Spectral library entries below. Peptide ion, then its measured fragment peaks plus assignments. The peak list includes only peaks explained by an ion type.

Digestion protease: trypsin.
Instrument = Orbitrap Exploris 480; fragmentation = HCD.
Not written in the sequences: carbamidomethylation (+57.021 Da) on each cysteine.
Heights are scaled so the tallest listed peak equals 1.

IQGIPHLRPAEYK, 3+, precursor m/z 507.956
[101.071,0.27] = Imm-Q
[102.055,0.57] = Imm-E
[110.071,0.50] = Imm-H
[129.102,0.64] = y1-H2O
[130.086,0.16] = y1-NH3
[136.076,0.25] = Imm-Y
[147.113,0.26] = y1
[242.150,0.15] = b2
[299.171,0.20] = b3
[310.175,0.20] = y2
[555.805,1.00] = y9(2+)
[640.858,0.41] = y11(2+)
[696.375,0.38] = y12-NH3(2+)
[704.890,0.15] = y12(2+)
[1110.609,0.19] = y9
Posterior probability: 99%